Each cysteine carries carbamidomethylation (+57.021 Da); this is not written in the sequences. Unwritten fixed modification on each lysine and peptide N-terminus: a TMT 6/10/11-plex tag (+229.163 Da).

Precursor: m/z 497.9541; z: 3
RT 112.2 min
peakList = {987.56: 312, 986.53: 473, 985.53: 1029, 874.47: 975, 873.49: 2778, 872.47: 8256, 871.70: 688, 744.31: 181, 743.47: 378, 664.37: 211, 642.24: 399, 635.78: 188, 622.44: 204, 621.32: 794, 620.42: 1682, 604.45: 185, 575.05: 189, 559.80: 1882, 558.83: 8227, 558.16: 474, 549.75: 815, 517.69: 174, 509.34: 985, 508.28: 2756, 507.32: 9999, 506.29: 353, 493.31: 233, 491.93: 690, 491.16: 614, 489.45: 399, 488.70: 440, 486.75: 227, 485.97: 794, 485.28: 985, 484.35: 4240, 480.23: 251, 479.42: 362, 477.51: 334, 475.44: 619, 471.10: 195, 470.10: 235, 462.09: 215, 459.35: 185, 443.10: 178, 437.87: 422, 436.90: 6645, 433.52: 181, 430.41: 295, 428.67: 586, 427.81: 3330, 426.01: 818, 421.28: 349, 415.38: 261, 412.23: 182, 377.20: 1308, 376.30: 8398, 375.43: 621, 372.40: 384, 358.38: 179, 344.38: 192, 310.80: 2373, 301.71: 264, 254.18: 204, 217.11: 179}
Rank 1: SLPDTELMK [0.99]
Modified residues: only the fixed ones
Monoisotopic mass: 1490.8420 Da
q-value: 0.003
Protein match: Proliferation marker protein Ki-67 (MKI67, P46013)
Position in protein: 969-977
Protein's organism: Homo sapiens
Stretches of unproven order: S1-L2, P3-D4
Fragment ions: 507.32: y2 | 376.30: y1 | 872.47: b6 | 558.83: b8^2+ | 436.90: b6^2+ | 484.35: b7-H2O^2+ | 427.81: b6-H2O^2+ | 873.49: b6 isotope | 508.28: y2 isotope | 310.80: y3^2+ | 620.42: y3 | 377.20: y1 isotope | 985.53: b7 | 426.01: y5^2+ | 549.75: b8-H2O^2+ | 621.32: y3 isotope | 375.43: y4^2+ | 986.53: b7 isotope | 642.24: b4 | 372.40: b5^2+ | 743.47: b5 | 430.41: b2 | 493.31: b7^2+ | 254.18: y2^2+ | 744.31: b5 isotope

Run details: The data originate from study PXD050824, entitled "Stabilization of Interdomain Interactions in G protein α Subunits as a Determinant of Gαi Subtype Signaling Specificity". organism=Homo sapiens. Digested with trypsin. Fragmentation: CID; instrument: Orbitrap Fusion. Fragment tolerance: 0.5 m/z.